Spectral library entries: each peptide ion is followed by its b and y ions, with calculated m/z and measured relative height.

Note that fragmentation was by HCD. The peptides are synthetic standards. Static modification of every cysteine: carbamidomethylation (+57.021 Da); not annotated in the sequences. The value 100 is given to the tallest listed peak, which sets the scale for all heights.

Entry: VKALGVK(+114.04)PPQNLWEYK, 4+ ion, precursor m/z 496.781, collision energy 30
<pre>
(625.298 100.0%) y4
(310.176 66.0%) y2
(587.798 56.0%) y9^2
(568.382 39.0%) b6
(852.425 33.0%) y6
(147.113 32.0%) y1
(469.313 30.0%) b5
(738.382 22.0%) y5
(439.219 19.0%) y3
(405.763 18.0%) b7^2
(228.171 17.0%) b2
(623.867 17.0%) b11^2
(810.520 17.0%) b7
(539.272 13.0%) y8^2
(454.290 9.0%) b8^2
(1077.536 9.0%) y8
(566.846 8.0%) b10^2
(299.208 7.0%) b3
(708.867 7.0%) y10^2
(412.292 6.0%) b4
(613.337 5.0%) b15^3
</pre>

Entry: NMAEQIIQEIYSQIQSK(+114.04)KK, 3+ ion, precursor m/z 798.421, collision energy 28
<pre>
(1074.587 100.0%) y17^2
(853.975 58.0%) y13^2
(1039.068 55.0%) y16^2
(246.091 44.0%) b2
(910.517 34.0%) y14^2
(974.547 33.0%) y15^2
(797.433 27.0%) y12^2
(317.128 26.0%) b3
(446.170 11.0%) b4
(733.404 10.0%) y11^2
(1223.674 9.0%) y9
(687.313 8.0%) b6
(1060.611 8.0%) y8
(574.229 6.0%) b5
(604.378 6.0%) y4
(732.436 6.0%) y5
(668.883 5.0%) y10^2
(612.341 4.0%) y9^2
(1336.758 3.0%) y10
(530.809 2.0%) y8^2
(800.397 2.0%) b7
</pre>

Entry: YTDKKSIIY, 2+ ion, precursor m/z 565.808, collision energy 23
<pre>
(475.271 100.0%) b8^2
(182.081 32.0%) y1
(295.165 20.0%) y2
(265.118 19.0%) b2
(484.277 19.0%) y8^2
(949.535 19.0%) b8
(836.451 16.0%) b7
(866.498 15.0%) y7
(751.471 7.0%) y6
(380.145 5.0%) b3
(418.729 4.0%) b7^2
(433.753 4.0%) y7^2
(723.367 4.0%) b6
(623.376 3.0%) y5
</pre>

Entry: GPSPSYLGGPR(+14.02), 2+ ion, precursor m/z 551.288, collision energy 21
<pre>
(430.735 100.0%) y8^2
(860.462 75.0%) y8
(242.114 40.0%) b3
(474.251 31.0%) y9^2
(947.495 29.0%) y9
(400.230 22.0%) y4
(155.081 18.0%) b2
(513.314 16.0%) y5
(702.346 10.0%) b7
(763.410 10.0%) y7
(286.187 8.0%) y2
(522.777 8.0%) y10^2
(676.378 8.0%) y6
(589.262 7.0%) b6
(343.209 5.0%) y3
(339.166 2.0%) b4
</pre>